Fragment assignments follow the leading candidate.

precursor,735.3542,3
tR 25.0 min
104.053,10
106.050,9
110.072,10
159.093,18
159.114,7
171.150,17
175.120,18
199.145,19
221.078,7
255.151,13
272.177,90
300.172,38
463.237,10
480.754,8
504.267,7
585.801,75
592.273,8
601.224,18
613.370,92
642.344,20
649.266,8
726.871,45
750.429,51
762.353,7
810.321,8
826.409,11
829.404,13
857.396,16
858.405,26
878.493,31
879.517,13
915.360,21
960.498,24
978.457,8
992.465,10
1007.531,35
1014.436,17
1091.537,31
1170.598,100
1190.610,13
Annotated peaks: 106.050: y1, 221.078: y2, 601.224: y5, 915.360: y7, 1014.436: y8, 199.145: b2, 960.498: b10, 480.754: b10^2, 1091.537: b11, 1190.610: b12, 171.150: a2, 104.053: immonium M, 110.072: immonium H, 159.093: immonium W
Matches:
  VVLPHGGQGDMVVWQHDQDS 90%
PTMs: none
Intensity explained: 23%
Cleavages seen: 8 of 19
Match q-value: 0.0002
From protein: Uncharacterized protein (C3Y92_15925, A0A4P6HN19)
Position in protein: 418-437
Observed mass: 2203.041 Da
Residues the ladder does not order: L3-D10, W14-Q15, H16-Q18

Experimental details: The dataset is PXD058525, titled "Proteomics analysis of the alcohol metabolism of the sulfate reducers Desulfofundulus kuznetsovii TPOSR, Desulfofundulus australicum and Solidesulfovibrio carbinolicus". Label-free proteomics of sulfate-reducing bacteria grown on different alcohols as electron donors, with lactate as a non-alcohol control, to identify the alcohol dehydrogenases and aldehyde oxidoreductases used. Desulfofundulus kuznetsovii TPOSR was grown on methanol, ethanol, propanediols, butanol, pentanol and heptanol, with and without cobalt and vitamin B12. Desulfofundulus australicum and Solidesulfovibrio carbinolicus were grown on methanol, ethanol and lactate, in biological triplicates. Conditions of this sample: material: cells; genotype: wild type; treatment: electron donor: ethanol; dose: 20 mM; medium: sulfate basal medium with cobalt and vitamin B12; time: mid-exponential phase. Proteins were digested with trypsin. Fragment spectra were generated by HCD and measured on Orbitrap Exploris 480.